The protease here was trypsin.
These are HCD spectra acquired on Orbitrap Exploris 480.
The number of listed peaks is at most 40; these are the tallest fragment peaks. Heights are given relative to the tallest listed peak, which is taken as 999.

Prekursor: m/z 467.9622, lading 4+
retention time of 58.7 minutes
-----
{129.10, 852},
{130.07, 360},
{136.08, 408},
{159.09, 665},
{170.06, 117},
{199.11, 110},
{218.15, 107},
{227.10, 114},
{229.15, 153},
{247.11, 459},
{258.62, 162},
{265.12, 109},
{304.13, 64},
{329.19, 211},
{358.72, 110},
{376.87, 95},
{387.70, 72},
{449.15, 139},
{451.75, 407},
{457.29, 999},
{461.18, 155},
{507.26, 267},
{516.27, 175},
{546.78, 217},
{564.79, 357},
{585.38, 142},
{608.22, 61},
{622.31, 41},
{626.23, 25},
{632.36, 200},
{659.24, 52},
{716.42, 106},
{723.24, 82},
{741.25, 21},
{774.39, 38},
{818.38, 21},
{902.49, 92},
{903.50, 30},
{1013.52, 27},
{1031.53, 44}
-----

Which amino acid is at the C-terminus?
Lysine [K].

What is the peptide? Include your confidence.
EYWM[Oxidation]DPEGEMKPGRK (secure, 99%)

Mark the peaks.
y1-H2O 129.10, imm. Y 136.08, imm. W 159.09, int(PE-CO) 199.11, int(PE) 227.10, y4^2+ 229.15, a2 265.12, y6^2+ 358.72, y10^3+ 376.87, int(WM[Oxidation]D) 449.15, y8^2+ 451.75, y4 457.29, b3-H2O 461.18, y9-H2O^2+ 507.26, y9^2+ 516.27, y10^2+ 564.79, y5 585.38, b4-H2O 608.22, y11^2+ 622.31, b4 626.23, y6 716.42, b5-H2O 723.24, b5 741.25, y8 902.49, y9-H2O 1013.52, y9 1031.53

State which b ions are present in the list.
b4 and b5.

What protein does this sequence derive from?
Activated RNA polymerase II transcriptional coactivator p15 (SUB1, P53999), residues 87 to 101.

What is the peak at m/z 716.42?
Peak at m/z 716.42, assigned y6: the last 6 residues (MKPGRK), charge 1+.

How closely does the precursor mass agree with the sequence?
Taking 467.9631 as the calculated m/z, the error equals -1.9 ppm.